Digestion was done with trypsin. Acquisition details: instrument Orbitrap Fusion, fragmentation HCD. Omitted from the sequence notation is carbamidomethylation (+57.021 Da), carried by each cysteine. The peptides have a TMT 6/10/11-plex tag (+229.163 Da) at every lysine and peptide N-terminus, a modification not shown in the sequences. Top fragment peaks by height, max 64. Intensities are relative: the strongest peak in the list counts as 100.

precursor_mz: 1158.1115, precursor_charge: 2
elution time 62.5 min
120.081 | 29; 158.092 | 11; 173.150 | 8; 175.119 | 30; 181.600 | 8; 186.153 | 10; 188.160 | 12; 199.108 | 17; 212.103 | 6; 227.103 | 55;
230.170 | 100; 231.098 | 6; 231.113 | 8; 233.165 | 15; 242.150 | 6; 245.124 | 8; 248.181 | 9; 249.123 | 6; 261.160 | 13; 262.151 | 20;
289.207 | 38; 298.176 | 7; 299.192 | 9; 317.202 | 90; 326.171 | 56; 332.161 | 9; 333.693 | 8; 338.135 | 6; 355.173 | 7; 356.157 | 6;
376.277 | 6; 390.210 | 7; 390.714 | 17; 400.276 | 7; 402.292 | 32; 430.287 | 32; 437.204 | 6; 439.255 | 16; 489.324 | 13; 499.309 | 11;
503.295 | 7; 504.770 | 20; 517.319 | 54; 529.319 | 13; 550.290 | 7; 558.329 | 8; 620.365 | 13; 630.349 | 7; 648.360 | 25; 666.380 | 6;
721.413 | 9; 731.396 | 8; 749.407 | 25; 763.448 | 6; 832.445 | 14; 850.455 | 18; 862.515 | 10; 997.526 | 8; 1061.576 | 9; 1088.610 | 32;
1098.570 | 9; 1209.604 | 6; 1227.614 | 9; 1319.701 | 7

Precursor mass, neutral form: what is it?
A neutral mass of 2314.208 Da follows from (m/z − 1.00728) × 2.

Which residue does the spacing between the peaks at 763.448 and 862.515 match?
The separation is 99.067, consistent with valine (V) at residue mass 99.068.

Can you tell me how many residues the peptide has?
18 amino acid residues.

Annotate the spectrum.
175.12 is y1 +R | 262.15 is y2 +S | 390.21 is y3 +Q | 503.30 is y4 +L | 763.45 is y6 +LF | 862.52 is y7 +V | 1088.61 is y9 +PE | 317.20 is b1 +S | 430.29 is b2 +I | 517.32 is b3 +S | 648.36 is b4 +M | 749.41 is b5 +T | 850.46 is b6 +T | 997.53 is b7 +F | 1098.57 is b8 +T | 1227.61 is b9 +E | 158.09 is y1-NH3 | 245.12 is y2-NH3 | 499.31 is b3-H2O | 630.35 is b4-H2O | 731.40 is b5-H2O | 832.45 is b6-H2O | 1209.60 is b9-H2O | 289.21 is a1 | 402.29 is a2 | 489.32 is a3 | 620.37 is a4 | 721.41 is a5 | 199.11 is internal EP-CO | 227.10 is internal EP | 231.10 is internal TE | 231.11 is internal TF-H2O | 233.17 is internal LF-CO | 242.15 is internal LQ | 249.12 is internal TF | 261.16 is internal LF | 326.17 is internal PEV | 439.26 is internal PEVL | 120.08 is immonium F | 230.17 is tag ion

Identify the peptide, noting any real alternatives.
SISMTTFTEPEVLFLQSR, 0.99

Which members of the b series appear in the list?
b1, b2, b3, b4, b5, b6, b7, b8 and b9.

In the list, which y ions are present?
y1, y2, y3, y4, y6, y7 and y9.

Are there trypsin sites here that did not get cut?
None.

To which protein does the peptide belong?
ArfGAP with FG repeats 2 (Agfg2, A0A8I5ZV55), residues 85 to 102.